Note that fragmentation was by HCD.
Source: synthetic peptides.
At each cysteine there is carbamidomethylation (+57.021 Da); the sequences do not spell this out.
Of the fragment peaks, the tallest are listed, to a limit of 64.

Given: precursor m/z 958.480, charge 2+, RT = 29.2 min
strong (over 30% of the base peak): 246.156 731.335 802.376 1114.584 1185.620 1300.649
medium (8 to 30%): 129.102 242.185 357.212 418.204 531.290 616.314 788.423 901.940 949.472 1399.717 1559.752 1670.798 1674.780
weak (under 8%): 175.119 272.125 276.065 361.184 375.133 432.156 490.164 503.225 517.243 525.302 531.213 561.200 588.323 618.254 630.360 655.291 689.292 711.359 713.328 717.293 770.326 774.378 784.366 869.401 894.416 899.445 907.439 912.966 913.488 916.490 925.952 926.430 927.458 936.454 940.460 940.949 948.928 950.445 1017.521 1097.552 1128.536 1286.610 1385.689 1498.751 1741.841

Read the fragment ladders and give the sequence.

Since the precursor at m/z 958.480 has charge 2+, its neutral mass is 1914.945 Da.

y series, read from the C-terminus, starting from water plus a proton (19.018):
y1 175.119: +156.101 = R
y2 246.156: +71.037 = A
y3 361.184: +115.028 = D
y4 418.204: +57.020 = G
y5 531.290: +113.086 = L/I
y6 630.360: +99.070 = V
y8 788.423: +158.063 = a gap consistent with A + S, or G + T
y9 916.490: +128.067 = Q
y10 1017.521: +101.031 = T
y11 1114.584: +97.063 = P
y12 1185.620: +71.036 = A
y13 1300.649: +115.029 = D
y14 1399.717: +99.068 = V
y15 1559.752: +160.035 = C(+57.02)
y16 1674.780: +115.028 = D
Final y -> MH+: 241.17 = a gap consistent with K + L/I

In the b series, reading runs from the N-terminus and begins at a proton (1.007):
b2 242.185: +241.178 = a gap consistent with K + L/I
b3 357.212: +115.027 = D
b4 517.243: +160.031 = C(+57.02)
b5 616.314: +99.071 = V
b6 731.335: +115.021 = D
b7 802.376: +71.041 = A
b8 899.445: +97.069 = P
b10 1128.536: +229.091 = a gap consistent with Q + T
b12 1286.610: +158.074 = a gap consistent with A + S, or G + T
b13 1385.689: +99.079 = V
b 1741.841: +356.152 = an open gap
The last b ion falls 156.10 short of MH+ minus water, which corresponds to R

These steps get as far as [241.178]DCVDAPTQ[158.074]VLGDAR, leaving the gaps open. Leu and Ile weigh the same, so both are written L.

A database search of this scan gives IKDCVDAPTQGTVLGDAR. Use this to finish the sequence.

IK weighs 241.179, for the gap of 241.178.
GT weighs 158.069, for the gap of 158.074.
Its calculated mass is 1914.947 Da, and the precursor gives 1914.945.

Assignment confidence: very high, 99%
Peak identities:
y1+: 175.12
b2+: 242.19
y2+: 246.16
int DC: 276.07
b3+: 357.21
y3+: 361.18
int DCV: 375.13
y4+: 418.20
int KDCV: 503.23
b4+: 517.24
y5+: 531.29
b5+: 616.31
y6+: 630.36
b6-H2O+: 713.33
b6+: 731.34
a7+: 774.38
b7-H2O+: 784.37
y8+: 788.42
b7+: 802.38
b8+: 899.45
y17++: 901.94
y9+: 916.49
precursor-H2O++: 949.47
y10+: 1017.52
y11-NH3+: 1097.55
y11+: 1114.58
b10+: 1128.54
y12+: 1185.62
b12+: 1286.61
y13+: 1300.65
b13+: 1385.69
y14+: 1399.72
b14+: 1498.75
y15+: 1559.75
b16+: 1670.80
y16+: 1674.78
b17+: 1741.84